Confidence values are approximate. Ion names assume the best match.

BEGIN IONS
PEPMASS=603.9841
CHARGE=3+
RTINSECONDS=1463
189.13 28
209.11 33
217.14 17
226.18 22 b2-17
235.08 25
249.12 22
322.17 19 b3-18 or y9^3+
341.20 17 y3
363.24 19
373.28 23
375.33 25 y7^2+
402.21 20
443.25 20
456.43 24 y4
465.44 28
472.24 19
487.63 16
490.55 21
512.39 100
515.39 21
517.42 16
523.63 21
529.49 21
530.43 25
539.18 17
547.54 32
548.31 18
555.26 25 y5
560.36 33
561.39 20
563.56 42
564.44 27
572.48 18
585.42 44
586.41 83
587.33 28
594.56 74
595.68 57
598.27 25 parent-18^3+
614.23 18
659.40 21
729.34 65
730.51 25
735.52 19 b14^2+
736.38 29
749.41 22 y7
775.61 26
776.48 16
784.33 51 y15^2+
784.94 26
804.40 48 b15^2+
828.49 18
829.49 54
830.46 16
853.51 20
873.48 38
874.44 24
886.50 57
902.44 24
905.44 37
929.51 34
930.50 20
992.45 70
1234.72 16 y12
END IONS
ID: NKPHVN[Deamidated]VGTIGHVDHGK (70%) or N[Deamidated]KPHVNVGTIGHVDHGK (20%)
The doubt is over which residue is modified.
Measured neutral mass: 1808.930 Da

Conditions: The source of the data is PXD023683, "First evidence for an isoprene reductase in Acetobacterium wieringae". The sample: organism: enrichment culture (Acetobacterium wieringae and Comamonas sp.); material: cells; medium: H2/bicarbonate minimal medium; treatment: isoprene; time: 10 days. Protease used: trypsin. Peptides were fragmented with HCD and the spectra were recorded on Orbitrap Fusion Lumos. Expect fragment mass errors of up to 0.5 m/z.